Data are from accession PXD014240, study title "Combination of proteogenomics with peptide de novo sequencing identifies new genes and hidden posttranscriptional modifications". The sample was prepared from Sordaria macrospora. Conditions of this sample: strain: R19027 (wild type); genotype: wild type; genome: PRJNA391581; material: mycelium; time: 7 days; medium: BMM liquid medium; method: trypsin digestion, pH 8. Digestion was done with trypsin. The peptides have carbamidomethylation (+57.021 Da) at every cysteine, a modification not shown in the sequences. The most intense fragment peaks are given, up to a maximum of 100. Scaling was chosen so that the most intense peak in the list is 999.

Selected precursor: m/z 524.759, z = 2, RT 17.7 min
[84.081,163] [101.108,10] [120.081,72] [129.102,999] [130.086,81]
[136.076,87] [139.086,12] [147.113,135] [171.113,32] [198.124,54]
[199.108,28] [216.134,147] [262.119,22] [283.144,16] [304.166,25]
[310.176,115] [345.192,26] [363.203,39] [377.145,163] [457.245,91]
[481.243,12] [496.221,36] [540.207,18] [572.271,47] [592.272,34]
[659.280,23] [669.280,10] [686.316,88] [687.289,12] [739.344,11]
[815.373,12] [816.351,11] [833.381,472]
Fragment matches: y1 147.113, y2 310.176, y3 457.245, y4 572.271, y5 686.316, y6 833.381, y7^2+ 481.243, b2 216.134, b3 363.203, b5 592.272, b6 739.344, y1-H2O 129.102, y1-NH3 130.086, y6-H2O 815.373, y6-NH3 816.351, b2-H2O 198.124, b2-NH3 199.108, b3-H2O 345.192, int FN 262.119, int FND 377.145, int NDFY 540.207, Imm-K-NH3 84.081, Imm-K 101.108, Imm-F 120.081, Imm-Y 136.076
Candidates:
#1 SKFNDFYK - 0.99
PTMs: none
Elemental formula: C50H69N11O14
Calculated mass: 1047.5025 Da
Intensity explained: 95%
Cleavages seen: 7 of 7
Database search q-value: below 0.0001
From protein: DNA ligase (SMACR_00082, A0A8S8ZKB7)
Residues: 207-214
Taxon: Sordaria macrospora